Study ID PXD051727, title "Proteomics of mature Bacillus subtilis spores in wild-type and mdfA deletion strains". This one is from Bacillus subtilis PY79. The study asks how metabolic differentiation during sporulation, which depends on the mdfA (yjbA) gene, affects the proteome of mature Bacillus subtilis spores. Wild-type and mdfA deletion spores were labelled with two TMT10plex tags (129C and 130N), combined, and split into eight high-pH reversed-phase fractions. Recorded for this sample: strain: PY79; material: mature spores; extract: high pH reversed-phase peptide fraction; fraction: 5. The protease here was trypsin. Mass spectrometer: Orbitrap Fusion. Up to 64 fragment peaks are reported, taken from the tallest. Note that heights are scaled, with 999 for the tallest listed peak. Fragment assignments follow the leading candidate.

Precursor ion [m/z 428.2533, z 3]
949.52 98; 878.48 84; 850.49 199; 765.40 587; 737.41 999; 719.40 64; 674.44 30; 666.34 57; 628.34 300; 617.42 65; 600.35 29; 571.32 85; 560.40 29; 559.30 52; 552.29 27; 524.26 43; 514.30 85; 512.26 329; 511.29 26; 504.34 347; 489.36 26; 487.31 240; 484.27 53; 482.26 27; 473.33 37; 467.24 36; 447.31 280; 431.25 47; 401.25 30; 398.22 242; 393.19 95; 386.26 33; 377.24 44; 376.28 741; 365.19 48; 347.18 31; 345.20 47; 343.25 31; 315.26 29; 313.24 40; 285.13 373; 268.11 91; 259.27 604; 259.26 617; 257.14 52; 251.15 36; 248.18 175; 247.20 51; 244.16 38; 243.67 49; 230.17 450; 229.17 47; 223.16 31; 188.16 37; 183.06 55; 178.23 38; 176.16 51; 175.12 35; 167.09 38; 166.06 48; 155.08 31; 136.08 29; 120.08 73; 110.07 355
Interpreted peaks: y1 +K[+229.1629] 376.28 | y2 +Q 504.34 | y3 +L 617.42 | y4 +G 674.44 | b2 +FH 285.13 | b3 +L 398.22 | b4 +N 512.26 | b6 +PG 666.34 | y2-NH3 487.31 | y2-NH3++ 244.16 | a2 257.14 | a4 484.27 | internal HLN 365.19 | H immonium 110.07 | F immonium 120.08 | cleaved tag 230.17
ID: FHLNPGLQK[+229.1629]
Confidence: very high
Modifications: a TMT 6/10/11-plex tag on K9; Mass error: -1.2 ppm; Protein's organism: Bacillus subtilis; Neutral mass: 1281.738 Da; Stretches of unproven order: F1-H2